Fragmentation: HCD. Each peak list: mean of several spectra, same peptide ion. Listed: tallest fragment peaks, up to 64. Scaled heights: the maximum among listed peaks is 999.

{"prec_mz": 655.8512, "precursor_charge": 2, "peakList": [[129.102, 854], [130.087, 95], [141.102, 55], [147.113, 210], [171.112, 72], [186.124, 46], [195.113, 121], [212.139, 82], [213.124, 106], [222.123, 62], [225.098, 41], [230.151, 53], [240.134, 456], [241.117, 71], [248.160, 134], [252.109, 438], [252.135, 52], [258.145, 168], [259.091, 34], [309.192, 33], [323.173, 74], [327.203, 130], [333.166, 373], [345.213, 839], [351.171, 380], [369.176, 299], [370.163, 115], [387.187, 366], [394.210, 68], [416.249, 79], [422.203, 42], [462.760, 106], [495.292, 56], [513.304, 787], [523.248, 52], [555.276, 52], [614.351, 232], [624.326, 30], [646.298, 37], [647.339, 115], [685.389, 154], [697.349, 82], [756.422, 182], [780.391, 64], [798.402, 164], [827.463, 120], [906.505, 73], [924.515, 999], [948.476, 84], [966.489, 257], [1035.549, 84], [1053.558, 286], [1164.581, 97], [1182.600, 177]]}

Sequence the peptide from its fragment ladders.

The 2+ precursor ion, m/z 655.8512, has neutral mass 1309.688 Da.

y ladder from the C-terminus, baseline water + proton = 19.018:
y1 147.113: +128.095 = K
y2 248.160: +101.047 = T
y3 345.213: +97.053 = P
y4 416.249: +71.036 = A
y5 513.304: +97.055 = P
y6 614.351: +101.047 = T
y7 685.389: +71.038 = A
y8 756.422: +71.033 = A
y9 827.463: +71.041 = A
y10 924.515: +97.052 = P
y11 1053.558: +129.043 = E
y12 1182.600: +129.042 = E
Subtracting the last y ion from MH+: 128.10 = K

Series: b; read from: N-terminus; start: a proton (1.007):
b2 258.145: +257.138 = a gap that fits E + K, or R + T (order open)
b3 387.187: +129.042 = E
b5 555.276: +168.089 = a gap that fits A + P (order open)
b7 697.349: +142.073 = a mass that would fit A + A
b8 798.402: +101.053 = T
b10 966.489: +168.087 = a gap that fits A + P (order open)
b12 1164.581: +198.092 = a gap that fits P + T (order open)
Last b ion to whole peptide (MH+, less water): 128.10 = K

The match is KEEPAAATPAPTK (calculated mass 1309.688 Da).

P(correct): 99%
Ion assignments:
mz,ion
924.52,y10
129.10,y1-H2O
345.21,y3
513.30,y5
240.13,b2-H2O
387.19,b3
369.18,b3-H2O
1053.56,y11
966.49,b10
614.35,y6
147.11,y1
756.42,y8
1182.60,y12
258.15,b2
798.40,b8
685.39,y7
248.16,y2
327.20,y3-H2O
827.46,y9
370.16,b3-NH3
647.34,precursor-NH3^2
462.76,y10^2
1164.58,b12
130.09,y1-NH3
948.48,b10-H2O
1035.55,y11-H2O
697.35,b7
416.25,y4
906.51,y10-H2O
241.12,b2-NH3
780.39,b8-H2O
495.29,y5-H2O
230.15,a2
555.28,b5
259.09,EE internal